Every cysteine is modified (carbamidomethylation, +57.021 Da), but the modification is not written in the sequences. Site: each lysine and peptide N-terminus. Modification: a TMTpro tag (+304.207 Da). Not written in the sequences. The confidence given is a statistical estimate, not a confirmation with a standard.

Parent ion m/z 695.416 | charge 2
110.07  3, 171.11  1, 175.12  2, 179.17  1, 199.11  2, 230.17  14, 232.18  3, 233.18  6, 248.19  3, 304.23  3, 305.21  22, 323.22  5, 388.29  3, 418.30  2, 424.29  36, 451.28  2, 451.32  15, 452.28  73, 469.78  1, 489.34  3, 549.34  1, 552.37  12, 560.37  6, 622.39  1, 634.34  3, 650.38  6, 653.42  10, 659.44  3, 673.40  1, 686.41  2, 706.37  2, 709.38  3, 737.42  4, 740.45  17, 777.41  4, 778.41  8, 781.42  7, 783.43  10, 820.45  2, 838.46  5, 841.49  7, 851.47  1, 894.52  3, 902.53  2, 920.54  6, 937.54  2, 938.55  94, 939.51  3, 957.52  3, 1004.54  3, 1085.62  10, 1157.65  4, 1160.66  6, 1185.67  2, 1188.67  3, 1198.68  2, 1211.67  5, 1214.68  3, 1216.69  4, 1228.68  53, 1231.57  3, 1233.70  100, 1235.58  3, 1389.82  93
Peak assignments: 451.32 (y1), 552.37 (y2), 653.42 (y3), 740.45 (y4), 841.49 (y5), 938.55 (y6), 469.78 (y6 2+), 452.28 (b1), 549.34 (b2), 650.38 (b3), 737.42 (b4), 838.46 (b5), 939.51 (b6), 920.54 (y6-H2O), 820.45 (b5-H2O), 424.29 (a1), 622.39 (a3), 686.41 (parent-H2O 2+), 1389.82 (parent), 171.11 (int PT-CO), 199.11 (int PT), 305.21 (cleaved tag)
Hits:
- FPTSTTK [99%]
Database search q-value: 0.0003
From protein: Protein phosphatase 1 regulatory subunit 12A (Ppp1r12a, Q10728)
Residues: 414-420
Protein's organism: Rattus norvegicus
Precursor neutral mass: 1388.817 Da
Residues whose order the peaks leave open: none

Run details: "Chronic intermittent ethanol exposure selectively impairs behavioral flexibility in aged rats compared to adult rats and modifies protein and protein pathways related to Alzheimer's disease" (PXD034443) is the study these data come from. organism=Rattus norvegicus. The proteins had been digested by trypsin. Data acquired on Q Exactive HF.